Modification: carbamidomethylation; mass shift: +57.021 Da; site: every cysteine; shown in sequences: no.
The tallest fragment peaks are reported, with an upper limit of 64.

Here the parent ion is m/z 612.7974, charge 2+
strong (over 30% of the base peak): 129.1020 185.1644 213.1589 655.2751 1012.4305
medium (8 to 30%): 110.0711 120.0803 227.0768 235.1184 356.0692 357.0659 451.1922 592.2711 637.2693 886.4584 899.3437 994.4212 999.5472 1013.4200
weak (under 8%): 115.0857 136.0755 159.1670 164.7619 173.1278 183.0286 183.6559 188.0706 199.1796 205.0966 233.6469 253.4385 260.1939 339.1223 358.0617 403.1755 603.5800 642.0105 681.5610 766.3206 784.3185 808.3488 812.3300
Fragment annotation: 205.0966 (y1 +W), 655.2751 (y5), 784.3185 (y6 +E), 899.3437 (y7 +D), 1012.4305 (y8 +I), 213.1589 (b2 +LV), 637.2693 (y5-H2O), 766.3206 (y6-H2O), 994.4212 (y8-H2O), 185.1644 (a2), 235.1184 (internal PH), 451.1922 (internal PHTD), 110.0711 (H immonium)
Assignment: LVIDEPHTDW (confidence 0.99)
Modified residues: none | Chemical formula: C56H81N13O18 | Share of listed intensity explained: 55% | Backbone bonds with an ion: 5 of 9 | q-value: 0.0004 | Protein: Synapsin-1 (SYN1, P17600) | Residues: 117-126 | Observed mass: 1223.580 Da | Stretches of unproven order: L1-V2, P6-D9

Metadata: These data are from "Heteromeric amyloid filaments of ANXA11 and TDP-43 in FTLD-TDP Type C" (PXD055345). The sample was taken from Homo sapiens. Sample conditions: material: prefrontal cortex, sarkosyl-insoluble filament extract; clinical group: FTLD-TDP type C; extract: sarkosyl-insoluble, chymotrypsin digest; fraction: 5. Protease used: chymotrypsin. Fragmentation was carried out by HCD, with Q Exactive Plus as the instrument.